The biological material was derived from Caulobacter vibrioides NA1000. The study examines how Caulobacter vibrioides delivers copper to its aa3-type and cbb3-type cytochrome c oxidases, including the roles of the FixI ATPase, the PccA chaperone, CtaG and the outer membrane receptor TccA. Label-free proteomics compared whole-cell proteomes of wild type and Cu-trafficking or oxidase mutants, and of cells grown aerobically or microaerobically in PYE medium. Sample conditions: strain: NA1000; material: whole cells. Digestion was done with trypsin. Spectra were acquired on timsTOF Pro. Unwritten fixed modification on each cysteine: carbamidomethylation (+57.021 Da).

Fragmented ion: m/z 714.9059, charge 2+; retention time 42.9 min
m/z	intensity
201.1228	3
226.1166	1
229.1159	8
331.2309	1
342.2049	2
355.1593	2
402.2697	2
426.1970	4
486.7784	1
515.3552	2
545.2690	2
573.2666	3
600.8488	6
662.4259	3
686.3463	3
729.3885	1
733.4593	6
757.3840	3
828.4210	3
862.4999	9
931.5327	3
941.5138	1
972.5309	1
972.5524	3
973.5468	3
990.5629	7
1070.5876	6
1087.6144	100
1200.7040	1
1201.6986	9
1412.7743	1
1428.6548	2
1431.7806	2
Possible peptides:
1. VEIPQEAFIAALK	0.99
Modified residues: none | Chemical formula: C67H109N15O19 | Error: -3.6 ppm | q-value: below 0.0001 | Species: Caulobacter vibrioides | Neutral mass: 1427.797 Da | Stretches of unproven order: V1-E2, A11-K13
Annotation: 331.23 [y3 +ALK] | 402.27 [y4 +A] | 515.36 [y5 +I] | 662.43 [y6 +F] | 733.46 [y7 +A] | 862.50 [y8 +E] | 990.56 [y9 +Q] | 1087.61 [y10 +P] | 1200.70 [y11 +I] | 600.85 [y11++] | 229.12 [b2 +VE] | 342.20 [b3 +I] | 972.55 [y9-H2O] | 973.55 [y9-NH3] | 486.78 [y9-H2O++] | 1070.59 [y10-NH3] | 201.12 [a2] | 226.12 [int. PQ] | 355.16 [int. PQE] | 426.20 [int. PQEA] | 573.27 [int. PQEAF] | 686.35 [int. PQEAFI]